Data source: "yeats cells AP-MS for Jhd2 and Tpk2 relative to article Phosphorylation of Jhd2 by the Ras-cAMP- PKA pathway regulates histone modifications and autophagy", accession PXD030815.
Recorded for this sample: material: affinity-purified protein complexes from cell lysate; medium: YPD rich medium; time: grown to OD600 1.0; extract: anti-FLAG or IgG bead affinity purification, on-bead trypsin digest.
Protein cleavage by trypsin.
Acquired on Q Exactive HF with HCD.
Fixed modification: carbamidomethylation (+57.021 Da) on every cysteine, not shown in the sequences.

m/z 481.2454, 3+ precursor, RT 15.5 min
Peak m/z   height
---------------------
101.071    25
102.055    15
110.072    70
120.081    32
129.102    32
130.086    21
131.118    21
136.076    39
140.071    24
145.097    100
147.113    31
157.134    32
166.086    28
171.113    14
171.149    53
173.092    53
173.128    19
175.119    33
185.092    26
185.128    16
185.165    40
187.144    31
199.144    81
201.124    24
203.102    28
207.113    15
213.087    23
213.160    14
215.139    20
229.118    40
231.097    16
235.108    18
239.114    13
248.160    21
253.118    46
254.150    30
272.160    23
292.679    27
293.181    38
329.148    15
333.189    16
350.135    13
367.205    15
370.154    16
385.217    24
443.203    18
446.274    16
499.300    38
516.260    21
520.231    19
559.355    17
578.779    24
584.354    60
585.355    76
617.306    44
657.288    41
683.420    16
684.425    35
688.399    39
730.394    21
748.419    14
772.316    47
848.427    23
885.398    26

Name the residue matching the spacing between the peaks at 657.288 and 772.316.
The residue mass of aspartate (D) is 115.027, which matches the gap of 115.028.

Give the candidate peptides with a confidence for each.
{"TALGTLIDHNCAR": "99%"}

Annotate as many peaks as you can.
110.07  imm. H
145.10  a2
173.09  b2
175.12  y1
254.15  internal LGT-H2O
272.16  internal LGT
329.15  y5++
443.20  y7++
520.23  y4
578.78  y10++
657.29  y5
772.32  y6
885.40  y7